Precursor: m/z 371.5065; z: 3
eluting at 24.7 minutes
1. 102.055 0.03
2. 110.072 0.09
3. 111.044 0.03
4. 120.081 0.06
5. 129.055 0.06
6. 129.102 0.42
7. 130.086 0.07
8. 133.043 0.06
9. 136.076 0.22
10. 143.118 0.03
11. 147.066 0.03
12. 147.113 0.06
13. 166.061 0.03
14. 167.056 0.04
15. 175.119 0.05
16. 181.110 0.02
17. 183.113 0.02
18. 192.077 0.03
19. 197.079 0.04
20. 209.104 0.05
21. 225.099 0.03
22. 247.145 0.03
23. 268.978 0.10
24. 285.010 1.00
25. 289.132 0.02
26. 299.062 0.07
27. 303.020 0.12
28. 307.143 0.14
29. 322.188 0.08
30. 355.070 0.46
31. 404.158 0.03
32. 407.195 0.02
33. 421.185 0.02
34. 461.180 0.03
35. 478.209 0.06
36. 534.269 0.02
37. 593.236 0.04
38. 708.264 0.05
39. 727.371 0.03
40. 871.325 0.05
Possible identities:
* IKYDDGNC[+57.0215]K [99%]
Molecular formula: C46H73N13O17S
Calculated mass: 1111.4968 Da
Precursor mass error: +0.8 ppm
Explained intensity: 33%
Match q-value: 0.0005
Precursor neutral mass: 1111.498 Da
Specificity: one end was not made by the enzyme
Order not shown by the fragments: I1-K2
Annotated peaks:
147.113	y1
307.143	y2
421.185	y3
478.209	y4
593.236	y5
708.264	y6
871.325	y7
129.102	y1-H2O
130.086	y1-NH3
289.132	y2-H2O
404.158	y3-NH3
461.180	y4-NH3
133.043	imm(C(cam))
136.076	imm(Y)

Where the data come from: The origin of the sample is Arabidopsis thaliana. Sample details: genotype: FER-GFP transgenic; treatment: FER-GFP pull-down. Proteins were digested with trypsin. Mass spectrometer: Q Exactive Plus. Fragmentation method: HCD.